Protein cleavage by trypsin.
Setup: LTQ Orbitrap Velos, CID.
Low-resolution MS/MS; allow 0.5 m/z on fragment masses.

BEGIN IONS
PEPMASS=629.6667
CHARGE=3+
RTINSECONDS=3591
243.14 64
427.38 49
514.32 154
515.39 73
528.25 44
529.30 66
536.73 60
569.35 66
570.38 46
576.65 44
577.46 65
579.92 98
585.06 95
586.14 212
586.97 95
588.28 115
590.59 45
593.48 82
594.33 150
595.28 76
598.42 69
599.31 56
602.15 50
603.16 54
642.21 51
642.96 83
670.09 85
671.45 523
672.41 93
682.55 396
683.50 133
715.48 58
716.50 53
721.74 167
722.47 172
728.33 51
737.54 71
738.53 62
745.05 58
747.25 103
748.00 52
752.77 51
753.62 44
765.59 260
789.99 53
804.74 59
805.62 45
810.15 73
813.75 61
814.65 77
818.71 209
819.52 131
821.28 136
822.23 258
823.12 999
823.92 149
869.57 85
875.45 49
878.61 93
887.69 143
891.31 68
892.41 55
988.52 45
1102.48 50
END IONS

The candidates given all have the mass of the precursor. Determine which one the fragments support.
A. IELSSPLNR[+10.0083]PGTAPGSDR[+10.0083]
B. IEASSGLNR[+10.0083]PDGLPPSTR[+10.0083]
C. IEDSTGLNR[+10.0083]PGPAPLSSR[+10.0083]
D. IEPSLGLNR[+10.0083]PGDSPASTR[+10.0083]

C, namely IEDSTGLNR[+10.0083]PGPAPLSSR[+10.0083]. How many b and y ions does each candidate match? 5 for A, 5 for B, 14 for C and 5 for D.

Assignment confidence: almost certain
Peak identities: b2 = 243.14 | b5-H2O = 528.25 | y5 = 569.35 | b6 = 603.16 | y12++ = 642.96 | y13++ = 671.45 | y14++ = 721.74 | y7 = 737.54 | y15++ = 765.59 | y16++ = 823.12 | y17-H2O++ = 878.61 | y17++ = 887.69